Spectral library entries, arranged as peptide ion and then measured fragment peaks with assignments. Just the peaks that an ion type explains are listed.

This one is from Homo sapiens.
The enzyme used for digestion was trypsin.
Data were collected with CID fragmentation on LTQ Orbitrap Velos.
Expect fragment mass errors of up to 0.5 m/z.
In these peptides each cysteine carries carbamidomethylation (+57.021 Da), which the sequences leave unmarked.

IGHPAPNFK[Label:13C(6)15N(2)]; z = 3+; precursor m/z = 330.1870
110.2	4	imm. H
238.6	5	b5++
257.1	5	y4++
341.5	15	y6++
438.4	100	y8++
476.3	3	b5
513.3	24	y4
514.2	9	y4 isotope
681.3	15	y6
Probability correct: 99%

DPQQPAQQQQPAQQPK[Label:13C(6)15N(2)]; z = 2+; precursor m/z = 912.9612
362.3	5	y3-H2O
380.3	7	y3
451.2	7	b4-H2O
469.1	15	b4
508.2	7	y4
676.4	85	y6
677.3	33	y6 isotope
678.7	36	y12++
742.8	8	y13++
765.3	7	b7
786.4	5	y7-H2O
787.4	26	y7-NH3
788.4	11	y7-NH3 isotope
804.5	13	y7
806.9	14	y14++
855.6	19	y15++
932.5	11	y8
1021.4	11	b9
1022.5	7	b9 isotope
1043.5	6	y9-NH3
1060.4	20	y9
1061.6	9	y9 isotope
1131.4	6	b10-H2O
1132.5	11	b10-NH3
1149.5	26	b10
1150.5	21	b10 isotope
1171.6	9	y10-NH3
1188.6	7	y10
1317.6	5	b12
1356.6	100	y12
1357.6	84	y12 isotope
1484.7	8	y13
1573.7	9	b14
1574.7	5	b14 isotope
Probability correct: 99%

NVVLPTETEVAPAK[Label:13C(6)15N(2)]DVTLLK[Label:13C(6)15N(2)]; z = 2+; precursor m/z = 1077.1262
426.4	6	b4
482.3	6	y4
581.4	10	y5
678.5	4	y6-H2O
855.5	8	y16-H2O++
864.5	85	y16++
903.5	7	y8
921.2	29	y17++
970.4	7	y18++
1000.5	70	y9
1001.5	22	y9 isotope
1153.5	5	b11
1170.6	31	y11
1171.6	13	y11 isotope
1299.7	18	y12
1300.8	11	y12 isotope
1400.7	21	y13
1401.7	17	y13 isotope
1530.0	7	y14
1572.8	10	b15
1573.9	11	b15 isotope
1630.8	9	y15
1710.0	9	y16-H2O
1727.9	100	y16
1728.9	81	y16 isotope
1841.0	16	y17
1842.1	14	y17 isotope
Probability correct: 99%